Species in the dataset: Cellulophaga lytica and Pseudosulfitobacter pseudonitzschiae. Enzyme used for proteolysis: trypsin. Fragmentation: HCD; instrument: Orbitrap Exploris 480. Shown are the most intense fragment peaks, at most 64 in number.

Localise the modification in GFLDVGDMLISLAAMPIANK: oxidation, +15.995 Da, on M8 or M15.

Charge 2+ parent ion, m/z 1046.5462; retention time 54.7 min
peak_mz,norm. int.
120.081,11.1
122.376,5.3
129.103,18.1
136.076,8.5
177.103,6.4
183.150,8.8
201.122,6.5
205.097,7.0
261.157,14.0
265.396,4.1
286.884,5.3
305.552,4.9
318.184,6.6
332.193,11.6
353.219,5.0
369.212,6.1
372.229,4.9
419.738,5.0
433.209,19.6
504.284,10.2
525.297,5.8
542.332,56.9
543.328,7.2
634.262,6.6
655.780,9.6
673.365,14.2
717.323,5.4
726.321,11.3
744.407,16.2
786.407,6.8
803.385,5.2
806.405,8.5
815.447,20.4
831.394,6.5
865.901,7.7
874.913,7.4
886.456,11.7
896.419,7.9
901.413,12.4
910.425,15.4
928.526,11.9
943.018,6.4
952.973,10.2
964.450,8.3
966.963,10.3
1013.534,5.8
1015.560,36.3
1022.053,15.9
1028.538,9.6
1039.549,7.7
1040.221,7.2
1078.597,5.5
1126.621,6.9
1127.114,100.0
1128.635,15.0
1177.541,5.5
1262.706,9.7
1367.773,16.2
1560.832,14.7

The residue carrying it is M8: GFLDVGDM[Oxidation]LISLAAMPIANK. The observation of y7 at 744.407, y8 at 815.447 and y10 at 1015.560 is consistent with M8 and inconsistent with M15.

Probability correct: 0.99
Fragment ions: y5 at 542.332, y10 at 1015.560, y8 at 815.447, b4 at 433.209, y1-18 at 129.103, y7 at 744.407, y11 at 1128.635, y15 at 1560.832, y6 at 673.365, y2 at 261.157, y9 at 928.526, y3 at 332.193, immonium F at 120.081, b9 at 964.450, b2 at 205.097, b3 at 318.184, a2 at 177.103, y5-17 at 525.297, b10-64 at 1013.534